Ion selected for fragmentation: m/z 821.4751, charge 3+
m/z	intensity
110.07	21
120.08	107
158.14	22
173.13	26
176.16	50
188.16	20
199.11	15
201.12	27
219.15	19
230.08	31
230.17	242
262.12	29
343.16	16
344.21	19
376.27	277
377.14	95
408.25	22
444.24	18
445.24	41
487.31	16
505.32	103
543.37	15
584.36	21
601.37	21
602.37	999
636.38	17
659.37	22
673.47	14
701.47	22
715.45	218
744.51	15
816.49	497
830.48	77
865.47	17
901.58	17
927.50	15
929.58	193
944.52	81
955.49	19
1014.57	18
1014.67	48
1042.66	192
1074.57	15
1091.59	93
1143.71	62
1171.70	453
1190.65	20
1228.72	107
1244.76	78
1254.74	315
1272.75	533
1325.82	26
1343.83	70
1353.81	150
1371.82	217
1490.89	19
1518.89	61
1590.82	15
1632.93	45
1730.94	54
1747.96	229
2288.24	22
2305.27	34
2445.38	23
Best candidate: [+229.1629]-NK[+229.1629]DILETVFNDLPEK[+229.1629]
Confidence: 0.99
Alternative assignments: none found
Precursor mass error: -0.1 ppm
Share of listed intensity explained: 91%
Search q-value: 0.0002
Source protein: Serine/threonine-protein phosphatase 6 regulatory subunit 3 (NEMVEDRAFT_v1g175233, A7SX83)
Position in protein: 471-485
Observed mass: 2461.403 Da
Stretches of unproven order: none
What each peak is: imm(F) (120.08), internal-TV-CO (173.13), internal-TV (201.12), internal-ND (230.08), whole tag (230.17), internal-FN (262.12), internal-NDL (343.16), b1 (344.21), y1 (376.27), internal-FND (377.14), y2-H2O (487.31), y2 (505.32), y3-H2O (584.36), y3 (602.37), a2 (673.47), b2 (701.47), y4 (715.45), b3 (816.49), y5 (830.48), b11-H2O++ (865.47), a4 (901.58), y6-NH3 (927.50), b4 (929.58), y6 (944.52), a5 (1014.67), b5 (1042.66), y7-NH3 (1074.57), y7 (1091.59), a6 (1143.71), b6 (1171.70), y8 (1190.65), a7 (1244.76), b7-H2O (1254.74), b7 (1272.75), a8 (1343.83), b8-H2O (1353.81), b8 (1371.82), a9 (1490.89), b9 (1518.89), b10 (1632.93), b11-NH3 (1730.94), b11 (1747.96)

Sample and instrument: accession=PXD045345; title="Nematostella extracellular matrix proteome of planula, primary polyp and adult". The analysed material came from Nematostella vectensis. Conditions of this sample: material: decellularized mesoglea (extracellular matrix). Protein cleavage by trypsin. Recorded on Q Exactive.